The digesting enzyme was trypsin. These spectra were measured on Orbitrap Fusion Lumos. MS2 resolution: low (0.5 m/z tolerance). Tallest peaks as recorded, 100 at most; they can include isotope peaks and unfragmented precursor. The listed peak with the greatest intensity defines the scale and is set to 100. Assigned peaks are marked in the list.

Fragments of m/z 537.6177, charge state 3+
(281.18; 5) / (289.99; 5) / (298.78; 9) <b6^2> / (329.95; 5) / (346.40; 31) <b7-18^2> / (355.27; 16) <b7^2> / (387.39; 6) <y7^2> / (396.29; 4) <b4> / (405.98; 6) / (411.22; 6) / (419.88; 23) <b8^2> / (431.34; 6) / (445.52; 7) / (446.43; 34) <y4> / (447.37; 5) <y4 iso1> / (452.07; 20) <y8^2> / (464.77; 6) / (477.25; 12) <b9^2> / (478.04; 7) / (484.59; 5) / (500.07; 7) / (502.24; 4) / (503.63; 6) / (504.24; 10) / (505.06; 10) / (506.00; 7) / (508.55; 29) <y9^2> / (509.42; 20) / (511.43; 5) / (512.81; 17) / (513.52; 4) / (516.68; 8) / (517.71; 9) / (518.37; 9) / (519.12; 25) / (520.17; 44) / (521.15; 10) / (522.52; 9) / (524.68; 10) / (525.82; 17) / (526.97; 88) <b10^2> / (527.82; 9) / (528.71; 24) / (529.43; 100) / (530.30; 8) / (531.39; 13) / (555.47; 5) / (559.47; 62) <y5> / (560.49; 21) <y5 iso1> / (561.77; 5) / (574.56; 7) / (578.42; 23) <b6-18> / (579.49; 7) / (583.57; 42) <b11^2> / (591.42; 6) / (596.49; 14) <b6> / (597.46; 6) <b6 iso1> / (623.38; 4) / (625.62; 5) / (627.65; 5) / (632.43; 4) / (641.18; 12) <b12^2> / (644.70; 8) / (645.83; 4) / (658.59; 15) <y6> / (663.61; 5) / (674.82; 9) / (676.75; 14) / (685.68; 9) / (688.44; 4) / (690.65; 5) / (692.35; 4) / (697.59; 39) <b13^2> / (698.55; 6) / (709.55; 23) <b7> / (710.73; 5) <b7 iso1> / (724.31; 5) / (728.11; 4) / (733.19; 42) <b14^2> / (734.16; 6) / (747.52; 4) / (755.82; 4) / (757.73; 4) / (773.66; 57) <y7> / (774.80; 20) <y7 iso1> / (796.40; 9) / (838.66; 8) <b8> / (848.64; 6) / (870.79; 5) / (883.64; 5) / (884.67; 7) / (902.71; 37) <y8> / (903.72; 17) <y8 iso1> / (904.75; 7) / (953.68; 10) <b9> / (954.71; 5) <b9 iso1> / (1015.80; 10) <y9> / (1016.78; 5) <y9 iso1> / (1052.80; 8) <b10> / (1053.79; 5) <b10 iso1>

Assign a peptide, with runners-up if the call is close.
{"HSGNISLEDVIDIAK": "near certain"}

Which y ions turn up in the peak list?
y4, y5, y6, y7, y8 and y9.